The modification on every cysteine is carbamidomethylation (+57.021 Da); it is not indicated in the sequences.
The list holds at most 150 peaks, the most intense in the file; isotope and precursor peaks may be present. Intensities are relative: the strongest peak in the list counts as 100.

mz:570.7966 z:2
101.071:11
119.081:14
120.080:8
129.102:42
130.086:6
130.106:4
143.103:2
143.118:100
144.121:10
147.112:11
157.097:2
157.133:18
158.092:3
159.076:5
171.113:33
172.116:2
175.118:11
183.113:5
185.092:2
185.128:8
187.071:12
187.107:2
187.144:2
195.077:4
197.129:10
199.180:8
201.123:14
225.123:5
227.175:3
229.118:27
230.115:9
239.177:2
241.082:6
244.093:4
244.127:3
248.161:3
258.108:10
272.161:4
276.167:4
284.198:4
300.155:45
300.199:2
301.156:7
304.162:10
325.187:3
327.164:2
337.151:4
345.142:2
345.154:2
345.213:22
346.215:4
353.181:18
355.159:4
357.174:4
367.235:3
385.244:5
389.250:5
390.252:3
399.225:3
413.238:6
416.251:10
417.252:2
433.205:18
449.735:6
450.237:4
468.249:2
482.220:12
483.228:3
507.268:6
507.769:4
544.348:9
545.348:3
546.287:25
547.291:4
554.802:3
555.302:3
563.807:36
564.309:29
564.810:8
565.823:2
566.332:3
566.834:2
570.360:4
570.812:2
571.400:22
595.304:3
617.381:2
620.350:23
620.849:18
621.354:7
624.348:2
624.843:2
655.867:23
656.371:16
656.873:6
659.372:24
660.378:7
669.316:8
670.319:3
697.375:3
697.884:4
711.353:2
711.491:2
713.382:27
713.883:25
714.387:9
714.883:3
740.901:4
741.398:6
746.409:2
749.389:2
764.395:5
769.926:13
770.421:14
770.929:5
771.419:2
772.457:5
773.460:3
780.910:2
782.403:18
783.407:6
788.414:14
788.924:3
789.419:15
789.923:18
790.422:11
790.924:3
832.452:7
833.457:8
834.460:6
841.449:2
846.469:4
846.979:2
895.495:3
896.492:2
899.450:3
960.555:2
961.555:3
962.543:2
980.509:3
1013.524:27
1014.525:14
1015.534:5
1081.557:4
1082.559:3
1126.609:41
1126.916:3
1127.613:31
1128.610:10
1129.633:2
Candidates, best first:
1) [-17.0265]-QLQELIEER, secure
Theoretical neutral mass: 1139.5823 Da
Precursor mass error: -3.2 ppm
Explained intensity: 14%
Cleavages seen: 7 of 8
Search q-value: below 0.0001
Source protein: V-type ATP synthase alpha chain (atpA, A0A414L3Q8)
Location: 574-582
Protein's organism: Bacteroides intestinalis
Annotated peaks: 101.071 = immonium Q, 158.092 = y1-NH3+, 175.118 = y1+, 197.129 = a2+, 225.123 = b2+, 304.162 = y2+, 325.187 = a3+, 353.181 = b3+, 433.205 = y3+, 449.735 = y7-H2O++, 450.237 = y7-H2O++ isotope, 482.220 = b4+, 483.228 = b4+ isotope, 546.287 = y4+, 547.291 = y4+ isotope, 595.304 = b5+, 659.372 = y5+, 660.378 = y5+ isotope, 788.414 = y6+, 899.450 = y7-NH3+

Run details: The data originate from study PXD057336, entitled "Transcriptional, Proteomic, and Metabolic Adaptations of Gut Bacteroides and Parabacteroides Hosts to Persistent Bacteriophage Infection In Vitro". The digest was prepared with trypsin. Acquired on Orbitrap Exploris 480 with HCD.